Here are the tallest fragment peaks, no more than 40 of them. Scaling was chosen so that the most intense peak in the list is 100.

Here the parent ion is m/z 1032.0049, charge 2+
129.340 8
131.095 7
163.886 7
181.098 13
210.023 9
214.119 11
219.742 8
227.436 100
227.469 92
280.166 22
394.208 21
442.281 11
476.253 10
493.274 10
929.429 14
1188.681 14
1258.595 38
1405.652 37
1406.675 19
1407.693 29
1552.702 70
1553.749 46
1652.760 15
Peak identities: {"y4": 442.281, "y8": 929.429, "y11": 1258.595, "y12": 1405.652, "y13": 1552.702, "b2": 214.119, "b4-18": 394.208, "b5-18": 493.274}
Shortlist:
* VNPTVFFDITADD(cam)EPLGR (15%)
* VNPTVFFDITAD(cam)DEPLGR (15%)
* VNPTVFFDITADDE(cam)PLGR (10%)
* other (60%)
Measured neutral mass: 2061.995 Da

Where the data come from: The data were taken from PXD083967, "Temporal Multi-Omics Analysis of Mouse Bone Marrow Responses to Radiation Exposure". Origin (species): Mus musculus. Bone marrow lysed by sonication in urea/Tris/Rapigest, trypsin digested; LC-MS/MS on Vanquish Neo UHPLC with Orbitrap Exploris 240. Conditions of this sample: strain: C57BL/6; material: bone marrow; method: proteomics LC-MS/MS, Orbitrap Exploris 240. The proteins underwent trypsin digestion.